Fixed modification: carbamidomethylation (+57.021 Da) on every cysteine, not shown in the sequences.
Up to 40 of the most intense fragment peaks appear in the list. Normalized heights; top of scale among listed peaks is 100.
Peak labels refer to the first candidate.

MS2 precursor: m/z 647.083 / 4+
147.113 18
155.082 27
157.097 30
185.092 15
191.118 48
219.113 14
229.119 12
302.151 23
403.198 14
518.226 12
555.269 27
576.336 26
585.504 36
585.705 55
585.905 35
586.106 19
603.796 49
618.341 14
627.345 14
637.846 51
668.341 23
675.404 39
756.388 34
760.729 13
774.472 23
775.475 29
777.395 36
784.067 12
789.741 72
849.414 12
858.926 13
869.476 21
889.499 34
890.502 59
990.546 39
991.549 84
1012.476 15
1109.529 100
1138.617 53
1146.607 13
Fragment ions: 789.741 y20+++, 191.118 a2, 777.395 b14++, 756.388 y6, 869.476 y7, 147.113 y1, 627.345 y5, 219.113 b2, 858.926 b15++, 760.729 y19+++
ID: AFSGQSQHLRVLNDYLEETHLK, probability 90%
Mods: none
Bond coverage: 7 of 21
Protein match: Ras GTPase-activating-like protein IQGAP3 (IQGAP3, Q86VI3)
Position in protein: 1224-1245
Taxon: Homo sapiens
Precursor neutral mass: 2584.303 Da
Residues whose order the peaks leave open: A1-F2, G4-D14, E18-L21
Likely also present: GPFTDVVTTNLK [z=2] - 155.082 b2, 302.151 b3, 403.198 b4, 518.226 b5, 576.336 y5, 675.404 y6, 774.472 y7, 889.499 y8, 990.546 y9

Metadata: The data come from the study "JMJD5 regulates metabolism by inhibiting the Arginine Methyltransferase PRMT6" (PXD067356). Organisms in this study: Homo sapiens and Mus musculus. Sample conditions: genotype: JMJD5 catalytically dead mutant. Proteolysis was carried out with trypsin. Mass spectrometer Orbitrap Fusion Lumos, fragmentation HCD.